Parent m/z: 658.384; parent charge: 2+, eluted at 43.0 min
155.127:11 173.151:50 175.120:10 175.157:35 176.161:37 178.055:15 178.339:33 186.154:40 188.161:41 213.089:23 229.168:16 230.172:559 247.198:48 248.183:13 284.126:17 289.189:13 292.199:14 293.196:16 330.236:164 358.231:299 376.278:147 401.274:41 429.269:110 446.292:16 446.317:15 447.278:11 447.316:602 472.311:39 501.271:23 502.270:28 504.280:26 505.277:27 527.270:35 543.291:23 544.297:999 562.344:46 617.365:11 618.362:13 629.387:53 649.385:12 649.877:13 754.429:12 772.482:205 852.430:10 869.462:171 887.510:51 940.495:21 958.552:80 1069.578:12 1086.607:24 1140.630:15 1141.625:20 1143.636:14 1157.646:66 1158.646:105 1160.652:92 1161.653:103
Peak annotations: 544.297 b3; 447.316 y2; 230.172 whole tag; 358.231 b1; 772.482 y5; 869.462 b6; 330.236 a1; 376.278 y1; 429.269 b2; 958.552 y7; 887.510 y6; 562.344 y3; 401.274 a2; 527.270 b3-NH3; 213.089 int. PD; 940.495 b7; 284.126 int. PDA; 649.877 p-NH3^2; 754.429 b5; 649.385 p-H2O^2; 852.430 b6-NH3
Candidate peptides:
  (+229.16)-QADLPDAK(+229.16) | 95%
Bonds covered: 6 of 7 | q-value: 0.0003 | Protein's organism: Homo sapiens | Measured neutral mass: 1314.753 Da | Order not fixed by the main ion series: L4-P5

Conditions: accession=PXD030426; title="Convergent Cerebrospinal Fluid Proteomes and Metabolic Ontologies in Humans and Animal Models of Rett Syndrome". Species listed for the study: Homo sapiens and Rattus norvegicus. Digestion protease: trypsin. Recorded with HCD fragmentation (instrument: Orbitrap Fusion Lumos).